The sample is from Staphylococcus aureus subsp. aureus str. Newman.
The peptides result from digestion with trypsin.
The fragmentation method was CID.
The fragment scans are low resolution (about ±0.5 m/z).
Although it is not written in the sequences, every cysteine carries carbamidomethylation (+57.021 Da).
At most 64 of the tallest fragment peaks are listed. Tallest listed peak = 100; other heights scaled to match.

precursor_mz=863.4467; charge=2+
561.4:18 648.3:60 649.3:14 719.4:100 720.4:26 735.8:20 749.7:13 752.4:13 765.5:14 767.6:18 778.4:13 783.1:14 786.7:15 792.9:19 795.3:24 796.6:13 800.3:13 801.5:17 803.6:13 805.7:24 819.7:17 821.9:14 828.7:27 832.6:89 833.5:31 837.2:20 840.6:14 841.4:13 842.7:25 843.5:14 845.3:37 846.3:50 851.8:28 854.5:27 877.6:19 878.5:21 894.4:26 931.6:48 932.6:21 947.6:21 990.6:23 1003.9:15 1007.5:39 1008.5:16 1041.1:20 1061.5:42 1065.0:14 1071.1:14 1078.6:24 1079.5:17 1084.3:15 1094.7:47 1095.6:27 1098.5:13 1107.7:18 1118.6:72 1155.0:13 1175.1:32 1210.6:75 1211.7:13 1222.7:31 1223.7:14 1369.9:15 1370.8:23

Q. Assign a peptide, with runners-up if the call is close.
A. NLEFQYVIASDLASR
Confidence in the match: 99%

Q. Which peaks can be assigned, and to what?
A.
y5	561.4
y6	648.3
y7	719.4
y8	832.6
y9	931.6
y10	1094.7
y11	1222.7
b6	795.3
b7	894.4
b8	1007.5
b9	1078.6
b6-NH3	778.4
b8-NH3	990.6
b9-NH3	1061.5
precursor-H2O 2+	854.5
y6 iso1	649.3
y7 iso1	720.4
y8 iso1	833.5
y9 iso1	932.6
b8 iso1	1008.5
b9 iso1	1079.5
y10 iso1	1095.6
y11 iso1	1223.7